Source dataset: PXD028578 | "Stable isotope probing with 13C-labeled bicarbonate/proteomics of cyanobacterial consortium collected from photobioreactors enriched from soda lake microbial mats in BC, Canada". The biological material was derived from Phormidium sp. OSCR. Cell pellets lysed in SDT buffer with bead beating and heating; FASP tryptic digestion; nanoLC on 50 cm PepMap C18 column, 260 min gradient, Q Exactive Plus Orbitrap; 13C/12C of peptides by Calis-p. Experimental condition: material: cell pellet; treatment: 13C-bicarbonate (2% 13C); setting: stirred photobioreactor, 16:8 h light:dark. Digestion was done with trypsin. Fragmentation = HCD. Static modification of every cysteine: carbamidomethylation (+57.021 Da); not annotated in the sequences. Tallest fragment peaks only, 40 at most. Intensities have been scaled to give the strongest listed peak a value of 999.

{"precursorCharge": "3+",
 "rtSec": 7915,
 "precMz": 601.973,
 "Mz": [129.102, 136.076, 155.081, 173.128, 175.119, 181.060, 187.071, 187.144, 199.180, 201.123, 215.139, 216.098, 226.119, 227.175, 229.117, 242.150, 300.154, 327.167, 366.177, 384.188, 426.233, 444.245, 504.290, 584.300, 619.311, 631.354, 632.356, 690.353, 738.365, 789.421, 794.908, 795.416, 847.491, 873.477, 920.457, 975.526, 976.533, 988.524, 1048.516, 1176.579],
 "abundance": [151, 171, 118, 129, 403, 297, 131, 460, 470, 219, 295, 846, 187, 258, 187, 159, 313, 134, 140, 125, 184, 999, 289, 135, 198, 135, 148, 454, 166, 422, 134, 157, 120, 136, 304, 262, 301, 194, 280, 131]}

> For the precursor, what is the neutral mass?
Neutral mass = 3 × (m/z − 1.00728) = 1802.897 Da.

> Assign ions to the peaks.
175.119 -> y1 +R | 504.290 -> y4 +SNK | 619.311 -> y5 +D | 690.353 -> y6 +A | 789.421 -> y7 +V | 920.457 -> y8 +M | 1048.516 -> y9 +Q | 1176.579 -> y10 +Q | 738.365 -> y13++ +DAL | 794.908 -> y14++ +L | 216.098 -> b2 +SQ | 300.154 -> internal-LDA | 795.416 -> y14++ isotope

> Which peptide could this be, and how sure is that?
SQLDALQQMVADSNKR
Conf.: 99%
Not ruled out: n/a

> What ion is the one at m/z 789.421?
m/z 789.421 is identified as y7, representing the last 7 residues (VADSNKR), charge 1+.

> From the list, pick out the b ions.
b2.

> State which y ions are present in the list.
y1, y4, y5, y6, y7, y8, y9, y10, y13 and y14.

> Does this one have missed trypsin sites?
missed=1; after K15.